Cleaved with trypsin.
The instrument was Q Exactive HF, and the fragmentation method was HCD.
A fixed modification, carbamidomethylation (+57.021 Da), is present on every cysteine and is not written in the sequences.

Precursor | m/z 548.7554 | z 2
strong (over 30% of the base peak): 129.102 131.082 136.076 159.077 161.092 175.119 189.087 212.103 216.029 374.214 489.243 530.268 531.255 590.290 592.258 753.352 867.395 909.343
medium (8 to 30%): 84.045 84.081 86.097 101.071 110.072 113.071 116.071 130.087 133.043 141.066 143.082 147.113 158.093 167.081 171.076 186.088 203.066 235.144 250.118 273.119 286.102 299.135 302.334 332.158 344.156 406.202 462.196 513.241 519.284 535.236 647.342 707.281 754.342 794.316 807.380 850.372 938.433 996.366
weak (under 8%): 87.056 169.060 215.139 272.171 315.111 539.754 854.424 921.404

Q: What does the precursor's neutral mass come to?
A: 1095.496 Da, obtained as 2 × (m/z − 1.00728).

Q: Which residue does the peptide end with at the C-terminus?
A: R, arginine.

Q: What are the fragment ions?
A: 84.045 -> imm. Q-NH3; 87.056 -> imm. N; 101.071 -> imm. Q; 131.082 -> a2; 136.076 -> imm. Y; 141.066 -> b2-H2O; 158.093 -> y1-NH3; 159.077 -> b2; 175.119 -> y1; 186.088 -> AN internal; 212.103 -> b3-H2O; 273.119 -> SAN internal; 344.156 -> b4; 374.214 -> y3; 489.243 -> y4; 513.241 -> y9++; 539.754 -> parent-H2O++; 590.290 -> y5; 753.352 -> y6; 850.372 -> y7-NH3; 867.395 -> y7; 921.404 -> y8-NH3; 938.433 -> y8

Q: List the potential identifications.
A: ASANYTDAQR
Reliability: 98%
Lower-ranked matches: none found

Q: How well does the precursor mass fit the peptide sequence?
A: The error is +1.6 ppm, given a calculated m/z of 548.7545.

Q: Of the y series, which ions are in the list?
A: y1, y3, y4, y5, y6, y7, y8 and y9.

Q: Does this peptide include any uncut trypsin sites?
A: No.